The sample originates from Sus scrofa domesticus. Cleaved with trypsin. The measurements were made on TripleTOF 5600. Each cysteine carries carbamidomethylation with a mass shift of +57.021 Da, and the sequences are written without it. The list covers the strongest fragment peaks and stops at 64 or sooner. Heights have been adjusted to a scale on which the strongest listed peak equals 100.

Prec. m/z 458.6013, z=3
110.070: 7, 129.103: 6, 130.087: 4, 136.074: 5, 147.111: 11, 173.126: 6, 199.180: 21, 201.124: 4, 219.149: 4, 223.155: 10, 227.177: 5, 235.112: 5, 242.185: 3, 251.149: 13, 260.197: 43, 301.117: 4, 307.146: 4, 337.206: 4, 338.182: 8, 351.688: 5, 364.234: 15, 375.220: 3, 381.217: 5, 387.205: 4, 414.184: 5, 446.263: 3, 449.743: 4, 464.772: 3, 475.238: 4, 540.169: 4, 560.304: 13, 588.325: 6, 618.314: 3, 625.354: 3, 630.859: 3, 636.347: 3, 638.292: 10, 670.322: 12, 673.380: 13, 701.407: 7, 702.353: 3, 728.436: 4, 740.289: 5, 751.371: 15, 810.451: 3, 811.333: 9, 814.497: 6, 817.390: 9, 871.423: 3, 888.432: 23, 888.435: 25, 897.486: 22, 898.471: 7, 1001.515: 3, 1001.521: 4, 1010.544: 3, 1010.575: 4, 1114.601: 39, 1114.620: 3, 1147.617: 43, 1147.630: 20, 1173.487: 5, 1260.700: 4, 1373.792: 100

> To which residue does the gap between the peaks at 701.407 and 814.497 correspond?
Subtraction gives 113.090, which matches the residue mass of leucine or isoleucine (L/I) (113.084).

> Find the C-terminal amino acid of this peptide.
Lysine (K)

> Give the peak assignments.
immonium H at 110.070, y(1)-H2O at 129.103, y(1)-NH3 at 130.087, y(1) at 147.111, a(2) at 199.180, internal IS at 201.124, internal IH-CO at 223.155, b(2) at 227.177, y(2)-H2O at 242.185, internal IH at 251.149, y(2) at 260.197, internal NAD at 301.117, internal HIS at 338.182, b(3) at 364.234, y(3) at 375.220, y(4) at 446.263, b(8)^2 at 464.772, internal HISH at 475.238, y(5) at 560.304, y(11)^2 at 630.859, y(6) at 673.380, b(6) at 701.407, y(7) at 810.451, b(7) at 814.497, y(8) at 897.486, y(9) at 1010.575, b(10) at 1114.601, y(10) at 1147.617, y(11) at 1260.700, prec at 1373.792

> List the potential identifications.
LIHISHLNADIK
Conf.: firm

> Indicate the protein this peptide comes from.
NADH dehydrogenase [ubiquinone] 1 alpha subcomplex subunit 9, mitochondrial (NDUFA9, A0A287AE88), residues 164 to 175 (shared; other genes: 13).

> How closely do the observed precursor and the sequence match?
The calculated m/z comes out at 458.6015, for an error of -0.4 ppm.